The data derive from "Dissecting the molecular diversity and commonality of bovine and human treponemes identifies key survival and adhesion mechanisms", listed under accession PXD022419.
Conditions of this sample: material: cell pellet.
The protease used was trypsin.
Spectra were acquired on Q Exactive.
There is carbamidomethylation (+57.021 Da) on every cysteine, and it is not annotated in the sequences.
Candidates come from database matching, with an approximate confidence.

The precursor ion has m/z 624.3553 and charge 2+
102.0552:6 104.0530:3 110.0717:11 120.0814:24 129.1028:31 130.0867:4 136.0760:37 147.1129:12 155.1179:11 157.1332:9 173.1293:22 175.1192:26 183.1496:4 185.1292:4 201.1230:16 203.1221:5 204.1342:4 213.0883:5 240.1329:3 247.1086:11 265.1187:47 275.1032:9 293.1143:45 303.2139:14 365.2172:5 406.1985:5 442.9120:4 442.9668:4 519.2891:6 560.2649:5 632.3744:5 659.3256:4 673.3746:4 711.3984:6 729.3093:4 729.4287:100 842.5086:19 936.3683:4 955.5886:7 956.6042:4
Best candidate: EYLLPLSEKR
Reliability: very high
PTMs: none
Chemical formula: C57H94N14O17
Mass error: +3.1 ppm
Backbone bonds with an ion: 7 of 9
Measured neutral mass: 1246.696 Da
Peak labels:
102.0552 6 a1+
104.0530 3 ?
110.0717 11 ?
120.0814 24 ?
129.1028 31 ?
130.0867 4 ?
136.0760 37 immonium Y
147.1129 12 ?
155.1179 11 ?
157.1332 9 ?
173.1293 22 internal LS-CO
175.1192 26 y1+
183.1496 4 ?
185.1292 4 ?
201.1230 16 internal LS
203.1221 5 ?
204.1342 4 ?
213.0883 5 ?
240.1329 3 ?
247.1086 11 ?
265.1187 47 a2+
275.1032 9 b2-H2O+
293.1143 45 b2+
303.2139 14 y2+
365.2172 5 y6++
406.1985 5 b3+
442.9120 4 ?
442.9668 4 ?
519.2891 6 b4+
560.2649 5 ?
632.3744 5 y5+
659.3256 4 ?
673.3746 4 ?
711.3984 6 ?
729.3093 4 ?
729.4287 100 b6+
842.5086 19 y7+
936.3683 4 ?
955.5886 7 y8+
956.6042 4 ?